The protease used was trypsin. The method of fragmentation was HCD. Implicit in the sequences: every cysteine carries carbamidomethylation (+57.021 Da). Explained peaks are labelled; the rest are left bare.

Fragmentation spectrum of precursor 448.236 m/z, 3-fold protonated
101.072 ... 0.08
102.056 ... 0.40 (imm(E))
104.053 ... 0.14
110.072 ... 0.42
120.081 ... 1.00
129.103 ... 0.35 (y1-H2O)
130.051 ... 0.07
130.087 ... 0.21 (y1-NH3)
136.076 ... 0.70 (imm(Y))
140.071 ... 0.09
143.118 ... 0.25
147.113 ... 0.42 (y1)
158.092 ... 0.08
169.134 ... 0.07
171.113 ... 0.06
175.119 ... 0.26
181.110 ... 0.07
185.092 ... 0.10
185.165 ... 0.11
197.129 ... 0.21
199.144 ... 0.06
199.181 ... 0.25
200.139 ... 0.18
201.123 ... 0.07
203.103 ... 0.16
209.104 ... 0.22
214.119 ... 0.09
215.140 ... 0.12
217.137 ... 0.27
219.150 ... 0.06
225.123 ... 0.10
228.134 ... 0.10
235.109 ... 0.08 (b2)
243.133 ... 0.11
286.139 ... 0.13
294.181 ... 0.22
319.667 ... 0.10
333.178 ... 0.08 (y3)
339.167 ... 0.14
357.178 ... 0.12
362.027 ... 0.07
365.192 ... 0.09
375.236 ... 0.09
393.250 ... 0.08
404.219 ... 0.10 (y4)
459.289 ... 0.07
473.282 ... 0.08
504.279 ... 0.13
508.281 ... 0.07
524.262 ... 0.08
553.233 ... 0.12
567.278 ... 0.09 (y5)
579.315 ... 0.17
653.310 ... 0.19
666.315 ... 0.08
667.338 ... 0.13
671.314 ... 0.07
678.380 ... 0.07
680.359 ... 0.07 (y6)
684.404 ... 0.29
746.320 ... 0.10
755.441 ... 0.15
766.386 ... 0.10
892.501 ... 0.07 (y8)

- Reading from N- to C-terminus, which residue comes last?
  Lysine (K)

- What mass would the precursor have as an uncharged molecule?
  1341.686 Da, the result of (m/z minus 1.00728) times 3.

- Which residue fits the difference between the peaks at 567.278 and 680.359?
  Between the peaks lies a gap of 113.081, matching leucine or isoleucine (L/I), for which the residue mass is 113.084.

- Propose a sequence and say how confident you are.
  YASELVIYAGEK [0.99]

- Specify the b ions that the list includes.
  b2.

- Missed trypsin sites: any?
  No, none.

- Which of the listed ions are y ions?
  y1, y3, y4, y5, y6 and y8.

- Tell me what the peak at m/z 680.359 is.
  The signal at m/z 680.359 corresponds to y6, namely the last 6 residues (IYAGEK), charge 1+.